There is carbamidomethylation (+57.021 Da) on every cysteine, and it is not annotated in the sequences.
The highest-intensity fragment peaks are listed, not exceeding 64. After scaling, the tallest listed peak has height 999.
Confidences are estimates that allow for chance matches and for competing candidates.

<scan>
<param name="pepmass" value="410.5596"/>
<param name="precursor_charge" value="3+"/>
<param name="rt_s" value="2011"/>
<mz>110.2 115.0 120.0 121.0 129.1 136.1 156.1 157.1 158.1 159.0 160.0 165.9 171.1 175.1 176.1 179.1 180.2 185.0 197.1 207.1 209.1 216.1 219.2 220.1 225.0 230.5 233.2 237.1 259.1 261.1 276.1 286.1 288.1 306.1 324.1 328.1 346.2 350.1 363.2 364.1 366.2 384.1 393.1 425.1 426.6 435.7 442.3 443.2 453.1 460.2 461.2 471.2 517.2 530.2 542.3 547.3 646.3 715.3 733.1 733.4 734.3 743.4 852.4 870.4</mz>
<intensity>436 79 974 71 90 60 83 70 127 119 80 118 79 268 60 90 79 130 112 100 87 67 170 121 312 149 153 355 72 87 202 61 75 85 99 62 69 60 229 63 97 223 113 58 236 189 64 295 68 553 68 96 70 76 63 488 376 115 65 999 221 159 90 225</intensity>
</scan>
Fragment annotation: 175.1 y1; 276.1 y2; 363.2 y3; 460.2 y4; 547.3 y5; 646.3 y6; 733.4 y7; 870.4 y8; 435.7 y8²⁺; 261.1 b2; 259.1 y2-NH3; 346.2 y3-NH3; 442.3 y4-H2O; 443.2 y4-NH3; 530.2 y5-NH3; 715.3 y7-H2O; 852.4 y8-H2O; 233.2 a2; 324.1 y6²⁺ or y9³⁺; 110.2 imm(H); 120.0 imm(F); 364.1 y3+i; 461.2 y4+i; 734.3 y7+i
Proposed peptide: IFVHSVSPSTR
Reliability: near certain
Theoretical neutral mass: 1228.6564 Da
Precursor mass error: +0.4 ppm
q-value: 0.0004
Order not fixed by the main ion series: I1-F2

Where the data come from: Peptides were generated by digestion with trypsin. Fragmentation: HCD. The fragment scans are low resolution (about ±0.5 m/z).